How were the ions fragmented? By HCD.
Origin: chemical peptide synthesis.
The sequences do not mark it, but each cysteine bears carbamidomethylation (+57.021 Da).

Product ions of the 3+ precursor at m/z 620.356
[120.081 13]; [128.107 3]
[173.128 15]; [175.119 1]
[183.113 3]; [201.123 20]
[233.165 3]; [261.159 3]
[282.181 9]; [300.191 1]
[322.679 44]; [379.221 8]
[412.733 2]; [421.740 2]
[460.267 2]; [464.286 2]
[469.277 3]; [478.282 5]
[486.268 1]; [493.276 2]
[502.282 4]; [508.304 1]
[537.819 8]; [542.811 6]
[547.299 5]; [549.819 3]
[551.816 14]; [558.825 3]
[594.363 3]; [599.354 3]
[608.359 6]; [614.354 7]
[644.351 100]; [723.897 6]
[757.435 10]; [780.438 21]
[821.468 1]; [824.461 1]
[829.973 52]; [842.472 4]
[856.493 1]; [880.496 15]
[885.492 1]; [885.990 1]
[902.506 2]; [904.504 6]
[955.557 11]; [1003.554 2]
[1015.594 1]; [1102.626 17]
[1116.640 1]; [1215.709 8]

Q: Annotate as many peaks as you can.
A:
- 175.119: y1
- 460.267: y3
- 547.299: y4
- 644.351: y5
- 322.679: y5²⁺
- 757.435: y6
- 379.221: y6²⁺
- 904.504: y7
- 723.897: y12²⁺
- 780.438: y13²⁺
- 829.973: y14²⁺
- 880.496: y15²⁺
- 201.123: b2
- 300.191: b3
- 842.472: b8
- 421.740: b8²⁺
- 955.557: b9
- 478.282: b9²⁺
- 1102.626: b10
- 551.816: b10²⁺
- 1215.709: b11
- 608.359: b11²⁺
- 183.113: b2-H2O
- 282.181: b3-H2O
- 824.461: b8-H2O
- 412.733: b8-H2O²⁺
- 469.277: b9-H2O²⁺
- 542.811: b10-H2O²⁺
- 599.354: b11-H2O²⁺
- 173.128: a2
- 614.354: prec-H2O³⁺
- 233.165: internal-LF-CO
- 261.159: internal-LF
- 120.081: imm F

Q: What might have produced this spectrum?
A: VTVIDRGTLFLPSWVR [very strong]

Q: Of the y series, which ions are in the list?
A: y1, y3, y4, y5, y6, y7, y12, y13, y14 and y15.

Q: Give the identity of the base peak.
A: m/z 644.351 is due to y5, that is, the last 5 residues (PSWVR), charge 1+.

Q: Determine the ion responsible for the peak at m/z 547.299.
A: The peak at m/z 547.299 belongs to y4, i.e. the last 4 residues (SWVR), charge 1+.

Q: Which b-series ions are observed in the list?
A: b2, b3, b8, b9, b10 and b11.